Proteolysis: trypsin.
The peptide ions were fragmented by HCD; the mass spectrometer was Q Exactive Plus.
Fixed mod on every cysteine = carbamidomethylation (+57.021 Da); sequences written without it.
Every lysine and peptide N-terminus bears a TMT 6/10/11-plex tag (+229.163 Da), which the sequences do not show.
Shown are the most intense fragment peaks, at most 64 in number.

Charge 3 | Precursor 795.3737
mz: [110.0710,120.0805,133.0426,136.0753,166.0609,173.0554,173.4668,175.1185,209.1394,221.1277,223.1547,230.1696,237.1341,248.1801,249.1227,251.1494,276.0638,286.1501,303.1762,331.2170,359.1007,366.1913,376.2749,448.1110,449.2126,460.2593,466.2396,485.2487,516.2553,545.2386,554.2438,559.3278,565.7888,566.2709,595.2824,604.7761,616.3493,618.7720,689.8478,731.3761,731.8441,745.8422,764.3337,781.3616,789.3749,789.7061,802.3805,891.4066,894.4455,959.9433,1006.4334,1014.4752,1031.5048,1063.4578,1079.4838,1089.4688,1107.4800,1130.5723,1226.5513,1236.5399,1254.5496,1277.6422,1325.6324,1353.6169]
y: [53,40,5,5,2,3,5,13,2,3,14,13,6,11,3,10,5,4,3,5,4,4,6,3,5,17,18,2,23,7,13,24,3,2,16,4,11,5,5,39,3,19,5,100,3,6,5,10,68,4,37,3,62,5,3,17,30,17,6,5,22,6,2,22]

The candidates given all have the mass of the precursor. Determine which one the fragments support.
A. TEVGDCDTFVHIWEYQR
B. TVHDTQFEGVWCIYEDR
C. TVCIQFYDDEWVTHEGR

The answer is TEVGDCDTFVHIWEYQR, option A. The b and y ion matches total 25 for A, 2 for B and 2 for C.

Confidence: 99%
Assigned peaks:
175.12: y1
303.18: y2
466.24: y3
595.28: y4
781.36: y5
894.45: y6
1031.50: y7
516.26: y7^2
1130.57: y8
565.79: y8^2
1277.64: y9
689.85: y10^2
331.22: b1
460.26: b2
559.33: b3
616.35: b4
731.38: b5
891.41: b6
1006.43: b7
1107.48: b8
1254.55: b9
1353.62: b10
745.84: b11^2
802.38: b12^2
959.94: b14^2
286.15: y2-NH3
449.21: y3-NH3
764.33: y5-NH3
1014.48: y7-NH3
1089.47: b8-H2O
1236.54: b9-H2O
1079.48: a8
1226.55: a9
789.37: parent-H2O^3
789.71: parent-NH3^3
173.06: int. GD
209.14: int. VH-CO
221.13: int. TF-CO
223.15: int. HI-CO
237.13: int. VH
249.12: int. TF
251.15: int. HI
276.06: int. DC
448.11: int. GDCD
485.25: int. TFVH
566.27: int. HIWE
110.07: H immonium
120.08: F immonium
133.04: C(cam) immonium
136.08: Y immonium
230.17: whole tag